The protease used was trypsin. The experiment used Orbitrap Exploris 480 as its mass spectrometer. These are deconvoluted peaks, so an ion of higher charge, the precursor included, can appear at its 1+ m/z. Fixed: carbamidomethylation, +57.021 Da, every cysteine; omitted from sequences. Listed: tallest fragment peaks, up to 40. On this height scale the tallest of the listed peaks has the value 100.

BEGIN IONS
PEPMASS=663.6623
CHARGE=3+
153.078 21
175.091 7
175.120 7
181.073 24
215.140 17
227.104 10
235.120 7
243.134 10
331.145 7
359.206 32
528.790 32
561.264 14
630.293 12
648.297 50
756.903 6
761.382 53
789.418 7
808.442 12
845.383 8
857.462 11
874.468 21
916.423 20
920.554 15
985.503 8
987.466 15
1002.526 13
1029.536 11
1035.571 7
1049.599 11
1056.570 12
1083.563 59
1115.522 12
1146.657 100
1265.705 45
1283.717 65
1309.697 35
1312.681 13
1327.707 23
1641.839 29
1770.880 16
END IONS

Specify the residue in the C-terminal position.
R, that is, arginine.

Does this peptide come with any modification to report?
None.

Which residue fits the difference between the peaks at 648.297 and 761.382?
The peaks are 113.085 apart, matching leucine or isoleucine (L/I) with residue mass 113.084.

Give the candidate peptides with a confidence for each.
AMQADISQAAQILSSDPSR [almost certain]

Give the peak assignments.
a2 at 175.091 | y1 at 175.120 | b3 at 331.145 | y3 at 359.206 | y5 at 561.264 | b6 at 630.293 | y6 at 648.297 | y7 at 761.382 | b8 at 845.383 | y8 at 874.468 | b9 at 916.423 | y9-NH3 at 985.503 | b10 at 987.466 | y9 at 1002.526 | b11 at 1115.522